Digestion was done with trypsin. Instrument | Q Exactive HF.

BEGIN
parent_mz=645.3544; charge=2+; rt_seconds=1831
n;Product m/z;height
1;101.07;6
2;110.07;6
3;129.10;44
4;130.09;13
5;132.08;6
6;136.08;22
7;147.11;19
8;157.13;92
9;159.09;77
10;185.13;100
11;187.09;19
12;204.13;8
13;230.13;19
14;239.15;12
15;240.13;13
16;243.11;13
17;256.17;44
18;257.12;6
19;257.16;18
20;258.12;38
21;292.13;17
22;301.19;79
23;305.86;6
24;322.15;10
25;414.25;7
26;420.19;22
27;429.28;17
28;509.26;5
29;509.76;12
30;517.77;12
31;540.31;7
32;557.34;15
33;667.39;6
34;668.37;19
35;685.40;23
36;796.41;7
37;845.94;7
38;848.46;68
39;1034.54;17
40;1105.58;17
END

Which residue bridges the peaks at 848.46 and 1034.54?
The spacing of 186.08 matches tryptophan (W), whose residue mass is 186.08.

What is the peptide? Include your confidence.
{"ALAWYQQKPGK": "99%"}

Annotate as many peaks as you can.
185.13 = b2, 157.13 = a2, 301.19 = y3, 159.09 = imm W, 848.46 = y7, 256.17 = b3, 129.10 = y1-18, 258.12 = internal AW, 685.40 = y6, 136.08 = imm Y, 420.19 = internal YQQ, 668.37 = y6-17, 147.11 = y1, 230.13 = internal AW-28, 257.16 = internal QK, 1034.54 = y8, 292.13 = internal YQ, 1105.58 = y9, 429.28 = y4, 557.34 = y5, 130.09 = y1-17, 517.77 = y8^2, 204.13 = y2, 540.31 = y5-17, 257.12 = internal QQ, 101.07 = imm Q, 509.26 = y8-17^2

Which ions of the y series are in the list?
y1, y2, y3, y4, y5, y6, y7, y8 and y9.